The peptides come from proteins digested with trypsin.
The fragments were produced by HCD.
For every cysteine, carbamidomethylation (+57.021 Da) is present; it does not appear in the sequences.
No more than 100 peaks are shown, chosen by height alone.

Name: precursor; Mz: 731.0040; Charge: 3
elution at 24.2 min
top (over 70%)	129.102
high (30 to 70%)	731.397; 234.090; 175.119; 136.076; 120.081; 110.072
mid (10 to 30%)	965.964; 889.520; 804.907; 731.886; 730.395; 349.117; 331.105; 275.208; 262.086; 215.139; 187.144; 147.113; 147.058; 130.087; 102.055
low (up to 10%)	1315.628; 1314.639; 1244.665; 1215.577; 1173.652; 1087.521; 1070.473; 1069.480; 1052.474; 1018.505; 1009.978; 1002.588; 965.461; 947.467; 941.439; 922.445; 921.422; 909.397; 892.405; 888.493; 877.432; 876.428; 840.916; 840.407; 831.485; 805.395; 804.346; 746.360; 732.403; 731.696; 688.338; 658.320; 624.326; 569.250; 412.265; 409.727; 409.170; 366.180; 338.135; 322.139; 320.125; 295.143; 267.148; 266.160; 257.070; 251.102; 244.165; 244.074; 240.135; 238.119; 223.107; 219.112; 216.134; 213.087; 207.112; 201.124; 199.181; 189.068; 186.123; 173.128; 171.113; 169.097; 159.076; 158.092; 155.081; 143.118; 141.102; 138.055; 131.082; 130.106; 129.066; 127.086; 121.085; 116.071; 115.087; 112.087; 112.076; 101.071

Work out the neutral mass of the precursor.
Evaluating 3 × (m/z − 1.00728) gives 2189.990 Da.

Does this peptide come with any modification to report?
Yes, it is modified: carbamylation on the N-terminus.

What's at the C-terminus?
Lysine, symbol K.

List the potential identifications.
1. (+43.01)-MSSYAFFVQTCREEHKK | 0.99

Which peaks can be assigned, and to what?
- Imm-Q, 101.071
- Imm-E, 102.055
- Imm-H, 110.072
- Imm-R-NH3, 112.087
- Imm-F, 120.081
- Imm-F 13C, 121.085
- y1-H2O, 129.102
- y1-NH3, 130.087
- y1-H2O 13C, 130.106
- Imm-Y, 136.076
- a1, 147.058
- y1, 147.113
- a2, 234.090
- b2-H2O, 244.074
- b2, 262.086
- y2, 275.208
- internal SSY-H2O, 320.125
- internal SYA, 322.139
- b3-H2O, 331.105
- internal SSY, 338.135
- b3, 349.117
- internal AFF, 366.180
- internal SSYA, 409.170
- y3, 412.265
- y12 2+, 804.907
- y13 2+, 840.407
- y13 2+ 13C, 840.916
- y15 2+, 965.461
- y15 2+ 13C, 965.964
- y8, 1087.521
- y9, 1215.577
- y10, 1314.639

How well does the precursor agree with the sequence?
Calc. m/z 731.0068, error -3.9 ppm.

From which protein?
High mobility group protein B1 (HMGB1, P09429), residues 13 to 29; the same sequence is also encoded elsewhere (other genes: 2).

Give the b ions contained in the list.
b2 and b3.

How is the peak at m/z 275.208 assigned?
The ion at m/z 275.208 is y2, corresponding to the last 2 residues (KK), charge 1+.